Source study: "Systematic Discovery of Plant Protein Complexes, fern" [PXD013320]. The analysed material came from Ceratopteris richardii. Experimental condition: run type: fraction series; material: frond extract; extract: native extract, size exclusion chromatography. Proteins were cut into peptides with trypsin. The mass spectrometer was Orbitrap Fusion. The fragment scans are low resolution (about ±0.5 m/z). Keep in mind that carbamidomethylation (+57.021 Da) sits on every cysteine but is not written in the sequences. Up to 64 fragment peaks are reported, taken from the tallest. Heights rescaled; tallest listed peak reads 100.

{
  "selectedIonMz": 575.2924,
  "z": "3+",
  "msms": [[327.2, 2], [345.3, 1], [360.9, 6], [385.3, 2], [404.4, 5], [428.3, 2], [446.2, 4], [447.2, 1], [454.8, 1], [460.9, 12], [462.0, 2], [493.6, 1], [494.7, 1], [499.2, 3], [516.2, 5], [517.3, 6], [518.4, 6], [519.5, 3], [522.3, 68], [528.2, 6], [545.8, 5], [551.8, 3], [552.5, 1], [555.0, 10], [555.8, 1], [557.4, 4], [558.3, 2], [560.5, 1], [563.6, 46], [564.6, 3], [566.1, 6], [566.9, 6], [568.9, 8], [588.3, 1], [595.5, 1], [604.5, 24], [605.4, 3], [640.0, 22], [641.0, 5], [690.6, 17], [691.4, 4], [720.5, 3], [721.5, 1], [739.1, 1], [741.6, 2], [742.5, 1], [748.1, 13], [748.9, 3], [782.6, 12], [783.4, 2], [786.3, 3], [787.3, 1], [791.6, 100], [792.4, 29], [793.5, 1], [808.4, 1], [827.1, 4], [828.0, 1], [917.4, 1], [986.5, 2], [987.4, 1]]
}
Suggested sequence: AASDTAATDLSPTHPIR 99%
Theoretical neutral mass: 1722.8537 Da | Bond coverage: 11 of 16 | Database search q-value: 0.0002 | Species: Ceratopteris richardii | Neutral mass: 1722.855 Da | Order not fixed by the main ion series: D9-L10, P12-T13, H14-R17
What each peak is:
m/z 522.3: y4
m/z 720.5: y6
m/z 360.9: y6²⁺
m/z 404.4: y7²⁺
m/z 518.4: y9²⁺
m/z 568.9: y10²⁺
m/z 604.5: y11²⁺
m/z 640.0: y12²⁺
m/z 690.6: y13²⁺
m/z 748.1: y14²⁺
m/z 791.6: y15²⁺
m/z 827.1: y16²⁺
m/z 446.2: b5
m/z 517.3: b6
m/z 782.6: y15-H2O²⁺
m/z 428.3: b5-H2O
m/z 786.3: b9-H2O
m/z 460.9: y8²⁺ or y13³⁺
m/z 447.2: b5 M+1
m/z 721.5: y6 M+1
m/z 787.3: b9-H2O M+1